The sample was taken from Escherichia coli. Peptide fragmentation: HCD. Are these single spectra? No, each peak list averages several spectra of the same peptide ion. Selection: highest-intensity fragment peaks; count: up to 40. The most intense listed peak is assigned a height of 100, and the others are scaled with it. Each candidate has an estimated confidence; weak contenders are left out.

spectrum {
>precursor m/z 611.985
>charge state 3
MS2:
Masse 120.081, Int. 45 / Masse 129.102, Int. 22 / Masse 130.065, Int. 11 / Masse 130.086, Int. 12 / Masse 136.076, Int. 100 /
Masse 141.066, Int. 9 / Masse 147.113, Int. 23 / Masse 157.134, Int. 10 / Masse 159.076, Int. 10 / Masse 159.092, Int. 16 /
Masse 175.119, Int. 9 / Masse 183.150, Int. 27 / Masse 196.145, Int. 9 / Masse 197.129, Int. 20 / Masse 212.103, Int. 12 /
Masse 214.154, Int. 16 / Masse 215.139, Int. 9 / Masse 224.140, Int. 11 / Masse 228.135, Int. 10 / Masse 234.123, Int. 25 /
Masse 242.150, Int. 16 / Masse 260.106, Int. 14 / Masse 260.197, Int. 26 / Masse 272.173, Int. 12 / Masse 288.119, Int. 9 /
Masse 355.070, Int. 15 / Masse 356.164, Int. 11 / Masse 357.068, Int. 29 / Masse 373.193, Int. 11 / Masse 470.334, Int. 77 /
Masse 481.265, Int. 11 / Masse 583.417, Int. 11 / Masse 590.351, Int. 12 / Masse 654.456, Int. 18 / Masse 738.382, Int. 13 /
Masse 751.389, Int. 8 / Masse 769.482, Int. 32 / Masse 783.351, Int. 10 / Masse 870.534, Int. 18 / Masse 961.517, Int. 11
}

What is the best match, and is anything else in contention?
  QLMQEGNYTDALPLLK (confidence 0.99)

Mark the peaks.
129.10 [y1-H2O]; 130.09 [y1-NH3]; 136.08 [imm(Y)]; 147.11 [y1]; 214.15 [a2]; 224.14 [b2-H2O]; 242.15 [b2]; 260.11 [internal MQ]; 260.20 [y2]; 288.12 [internal TDA]; 356.16 [b3-NH3]; 373.19 [b3]; 470.33 [y4]; 583.42 [y5]; 654.46 [y6]; 769.48 [y7]; 783.35 [b7-H2O]; 870.53 [y8]

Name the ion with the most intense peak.
For m/z 136.076, the assignment is imm(Y): the immonium ion of tyrosine.

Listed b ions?
b2 and b3.

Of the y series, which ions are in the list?
y1, y2, y4, y5, y6, y7 and y8.